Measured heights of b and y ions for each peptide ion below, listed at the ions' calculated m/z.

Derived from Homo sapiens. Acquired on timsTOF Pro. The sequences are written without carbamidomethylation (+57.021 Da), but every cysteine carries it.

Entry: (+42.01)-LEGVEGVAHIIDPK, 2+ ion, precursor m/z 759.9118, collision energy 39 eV
m/z 244.166 | height 466 | annotation y2
m/z 285.145 | height 999 | annotation b2
m/z 342.166 | height 500 | annotation b3
m/z 359.193 | height 542 | annotation y3
m/z 441.234 | height 830 | annotation b4
m/z 472.277 | height 466 | annotation y4
m/z 570.277 | height 483 | annotation b5
m/z 585.361 | height 457 | annotation y5
m/z 627.298 | height 305 | annotation b6
m/z 722.420 | height 635 | annotation y6
m/z 793.457 | height 474 | annotation y7
m/z 797.404 | height 220 | annotation b8
m/z 892.525 | height 195 | annotation y8
m/z 934.463 | height 364 | annotation b9
m/z 949.547 | height 610 | annotation y9
m/z 1047.547 | height 288 | annotation b10
m/z 1078.589 | height 93 | annotation y10
m/z 1234.679 | height 719 | annotation y12
m/z 1275.658 | height 85 | annotation b12

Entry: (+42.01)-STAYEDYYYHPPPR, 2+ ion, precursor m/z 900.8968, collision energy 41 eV
m/z 302.135 | height 314 | annotation b3
m/z 369.224 | height 281 | annotation y3
m/z 465.198 | height 181 | annotation b4
m/z 466.277 | height 999 | annotation y4
m/z 594.241 | height 240 | annotation b5
m/z 603.336 | height 218 | annotation y5
m/z 709.268 | height 270 | annotation b6
m/z 766.399 | height 155 | annotation y6
m/z 872.331 | height 229 | annotation b7
m/z 929.463 | height 89 | annotation y7
m/z 1035.394 | height 359 | annotation b8
m/z 1092.526 | height 222 | annotation y8
m/z 1207.553 | height 107 | annotation y9
m/z 1335.516 | height 37 | annotation b10
m/z 1336.596 | height 37 | annotation y10

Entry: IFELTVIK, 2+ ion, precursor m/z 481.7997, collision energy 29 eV
m/z 260.197 | height 422 | annotation y2
m/z 261.160 | height 639 | annotation b2
m/z 359.265 | height 876 | annotation y3
m/z 390.202 | height 536 | annotation b3
m/z 460.313 | height 752 | annotation y4
m/z 573.397 | height 371 | annotation y5
m/z 702.440 | height 525 | annotation y6
m/z 703.403 | height 402 | annotation b6
m/z 816.487 | height 258 | annotation b7
m/z 849.508 | height 999 | annotation y7

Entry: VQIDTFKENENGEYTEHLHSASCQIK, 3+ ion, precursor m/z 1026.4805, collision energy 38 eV
m/z 590.798 | height 514 | annotation y10++
m/z 635.318 | height 514 | annotation y5
m/z 706.355 | height 407 | annotation y6
m/z 793.387 | height 107 | annotation y7
m/z 880.407 | height 340 | annotation y15++
m/z 930.446 | height 621 | annotation y8
m/z 1017.956 | height 504 | annotation b17++
m/z 1043.530 | height 97 | annotation y9
m/z 1143.027 | height 359 | annotation b19++
m/z 1204.584 | height 126 | annotation b10
m/z 1311.598 | height 844 | annotation y22++
m/z 1409.622 | height 514 | annotation b24++
m/z 1425.654 | height 999 | annotation y24++

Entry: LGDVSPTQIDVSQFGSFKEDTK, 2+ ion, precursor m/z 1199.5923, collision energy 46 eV
m/z 363.187 | height 571 | annotation y3
m/z 492.230 | height 945 | annotation y4
m/z 798.399 | height 196 | annotation b8
m/z 911.447 | height 785 | annotation y8
m/z 1026.510 | height 999 | annotation b10
m/z 1125.579 | height 892 | annotation b11